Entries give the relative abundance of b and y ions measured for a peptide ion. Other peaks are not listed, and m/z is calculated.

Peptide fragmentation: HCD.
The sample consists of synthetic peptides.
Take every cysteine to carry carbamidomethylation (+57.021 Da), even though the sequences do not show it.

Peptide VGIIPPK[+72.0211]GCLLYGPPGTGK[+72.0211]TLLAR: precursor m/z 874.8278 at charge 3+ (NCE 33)
1515.853 4 "y_14"
1440.792 5 "b_13"
1402.769 22 "y_13"
1239.706 46 "y_12"
1182.684 42 "y_11"
1085.631 79 "y_10"
994.539 2 "b_9"
988.579 17 "y_9"
931.557 8 "y_8"
834.508 2 "b_8"
830.509 17 "y_7"
777.487 4 "b_7"
773.488 3 "y_6"
701.888 1 "y_13^2"
620.356 7 "y_12^2"
591.846 100 "y_11^2"
573.372 8 "y_5"
543.319 20 "y_10^2"
480.318 2 "b_5"
472.324 4 "y_4"
383.265 11 "b_4"
359.240 5 "y_3"
270.181 46 "b_3"
246.156 6 "y_2"
175.119 12 "y_1"
157.097 2 "b_2"

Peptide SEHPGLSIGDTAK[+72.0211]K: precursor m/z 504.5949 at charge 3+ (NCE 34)
993.464 1 "b_10"
891.478 2 "y_8"
878.437 2 "b_9"
821.415 3 "b_8"
804.446 6 "y_7"
708.331 64 "b_7"
691.362 100 "y_6"
634.341 25 "y_5"
621.299 28 "b_6"
583.278 1 "b_12^2"
519.314 42 "y_4"
508.215 14 "b_5"
451.194 1 "b_4"
418.266 32 "y_3"
354.669 4 "b_7^2"
354.141 58 "b_3"
347.229 48 "y_2"
311.153 1 "b_6^2"
260.160 4 "y_4^2"
254.611 1 "b_5^2"
217.082 6 "b_2"
147.113 10 "y_1"

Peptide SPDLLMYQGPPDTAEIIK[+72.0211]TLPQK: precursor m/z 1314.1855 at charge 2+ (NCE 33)
1971.043 14 "y_17"
1679.921 45 "y_15"
1622.900 43 "y_14"
1525.847 9 "y_13"
1313.767 13 "y_11"
1012.640 15 "y_8"
899.556 17 "y_7"
820.391 17 "b_7"
811.954 12 "y_14^2"
786.472 29 "y_6"
657.328 31 "b_6"
586.356 9 "y_5"
526.287 72 "b_5"
485.308 13 "y_4"
413.203 75 "b_4"
372.224 100 "y_3"
300.119 67 "b_3"
185.092 9 "b_2"
147.113 9 "y_1"

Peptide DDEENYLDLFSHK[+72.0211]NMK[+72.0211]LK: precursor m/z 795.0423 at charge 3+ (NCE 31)
1617.867 2 "y_12"
1504.783 7 "y_11"
1389.756 9 "y_10"
1276.672 10 "y_9"
1129.603 33 "y_8"
1077.033 7 "y_16^2"
1042.571 22 "y_7"
1012.512 38 "y_15^2"
947.990 20 "y_14^2"
905.512 17 "y_6"
890.969 45 "y_13^2"
809.437 80 "y_12^2"
766.253 7 "b_6"
752.895 45 "y_11^2"
705.396 15 "y_5"
695.382 34 "y_10^2"
638.840 22 "y_9^2"
603.189 6 "b_5"
591.353 6 "y_4"
565.305 22 "y_8^2"
521.789 9 "y_7^2"
489.146 9 "b_4"
460.313 14 "y_3"
453.260 3 "y_6^2"
360.104 43 "b_3"
260.197 32 "y_2"
231.061 100 "b_2"
147.113 33 "y_1"

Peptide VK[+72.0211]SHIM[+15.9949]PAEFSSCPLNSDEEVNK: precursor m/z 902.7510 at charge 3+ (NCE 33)
1402.667 15 "b_12"
1144.548 100 "y_10"
1081.535 70 "b_9"
1047.495 19 "y_9"
952.492 18 "b_8"
934.411 53 "y_8"
881.455 15 "b_7"
820.368 33 "y_7"
784.402 71 "b_6"
733.336 10 "y_6"
637.367 32 "b_5"
618.309 16 "y_5"
614.805 24 "b_10^2"
572.778 30 "y_10^2"
541.271 25 "b_9^2"
476.750 17 "b_8^2"
392.705 31 "b_6^2"
360.224 10 "y_3"
300.192 8 "b_2"
261.156 32 "y_2"
147.113 28 "y_1"

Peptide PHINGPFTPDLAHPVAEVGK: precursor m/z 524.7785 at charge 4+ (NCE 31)
1232.663 1 "y_12"
1135.611 6 "y_11"
1020.584 3 "y_10"
907.500 12 "y_9"
864.436 4 "b_8"
836.462 20 "y_8"
789.420 2 "y_15^2"
763.389 29 "b_7"
740.893 4 "y_14^2"
699.404 58 "y_7"
699.352 1 "b_13^2"
667.359 8 "y_13^2"
616.835 100 "y_12^2"
616.320 9 "b_6"
602.351 7 "y_6"
568.309 14 "y_11^2"
538.762 1 "b_10^2"
519.267 83 "b_5"
510.795 19 "y_10^2"
503.282 24 "y_5"
481.248 2 "b_9^2"
462.246 15 "b_4"
454.253 4 "y_9^2"
445.242 2 "y_13^3"
432.722 9 "b_8^2"
418.735 5 "y_8^2"
411.559 36 "y_12^3"
350.205 43 "y_7^2"
348.203 7 "b_3"
308.664 14 "b_6^2"
303.203 20 "y_3"
260.137 3 "b_5^2"
235.119 47 "b_2"
204.134 35 "y_2"
152.105 1 "y_3^2"
147.113 26 "y_1"
118.063 1 "b_2^2"

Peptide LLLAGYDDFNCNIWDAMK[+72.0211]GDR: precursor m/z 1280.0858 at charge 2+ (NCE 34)
1277.594 25 "y_10"
1163.551 20 "y_9"
1050.467 90 "y_8"
864.388 50 "y_7"
861.435 2 "b_8"
749.361 100 "y_6"
746.408 1 "b_7"
678.324 29 "y_5"
631.381 1 "b_6"
547.283 37 "y_4"
468.318 2 "b_5"
411.297 3 "b_4"
347.167 37 "y_3"
340.259 21 "b_3"
290.146 5 "y_2"
227.175 80 "b_2"
175.119 41 "y_1"

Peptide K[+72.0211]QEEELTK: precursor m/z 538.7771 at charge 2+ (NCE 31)
876.431 18 "y_7"
829.394 2 "b_6"
748.372 37 "y_6"
716.310 8 "b_5"
619.330 12 "y_5"
587.267 4 "b_4"
490.287 12 "y_4"
458.225 8 "b_3"
361.245 8 "y_3"
329.182 25 "b_2"
248.160 24 "y_2"
147.113 100 "y_1"